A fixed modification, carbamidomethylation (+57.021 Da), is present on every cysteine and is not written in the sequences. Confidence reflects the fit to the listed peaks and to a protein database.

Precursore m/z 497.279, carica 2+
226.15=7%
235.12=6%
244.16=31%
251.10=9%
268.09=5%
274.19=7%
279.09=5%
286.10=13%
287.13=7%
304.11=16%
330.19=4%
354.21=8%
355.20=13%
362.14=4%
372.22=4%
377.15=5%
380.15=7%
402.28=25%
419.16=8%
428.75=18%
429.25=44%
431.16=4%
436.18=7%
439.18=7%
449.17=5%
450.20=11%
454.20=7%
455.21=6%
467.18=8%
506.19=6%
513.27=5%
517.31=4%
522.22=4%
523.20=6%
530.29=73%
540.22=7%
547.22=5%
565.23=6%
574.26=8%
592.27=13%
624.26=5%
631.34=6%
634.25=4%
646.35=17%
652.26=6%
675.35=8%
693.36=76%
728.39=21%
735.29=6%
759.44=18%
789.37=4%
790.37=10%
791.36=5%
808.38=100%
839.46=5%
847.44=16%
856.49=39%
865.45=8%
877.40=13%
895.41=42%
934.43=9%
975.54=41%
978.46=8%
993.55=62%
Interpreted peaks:
402.28 y3
517.31 y4
646.35 y5
759.44 y6
856.49 y7
428.75 y7^2
235.12 b2
592.27 b5
847.44 b7
839.46 y7-NH3
330.19 b3-H2O
574.26 b5-H2O
993.55 prec
Candidate sequences:
1. HPIEDVRK (confident)
Molecular formula: C43H72N14O13
Theoretical neutral mass: 992.5403 Da
Matched intensity: 24%
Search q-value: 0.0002
Precursor neutral mass: 992.543 Da

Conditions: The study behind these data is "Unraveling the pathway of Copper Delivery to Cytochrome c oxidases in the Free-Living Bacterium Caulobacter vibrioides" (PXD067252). Material from Caulobacter vibrioides NA1000 was analysed. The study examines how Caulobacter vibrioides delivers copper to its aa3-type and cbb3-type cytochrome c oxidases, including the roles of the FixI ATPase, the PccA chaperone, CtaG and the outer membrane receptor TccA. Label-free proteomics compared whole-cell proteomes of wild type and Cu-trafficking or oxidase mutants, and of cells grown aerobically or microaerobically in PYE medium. Sample details: strain: NA1000; material: whole cells. Proteolytic enzyme: trypsin. Tandem mass spectra were obtained on timsTOF Pro.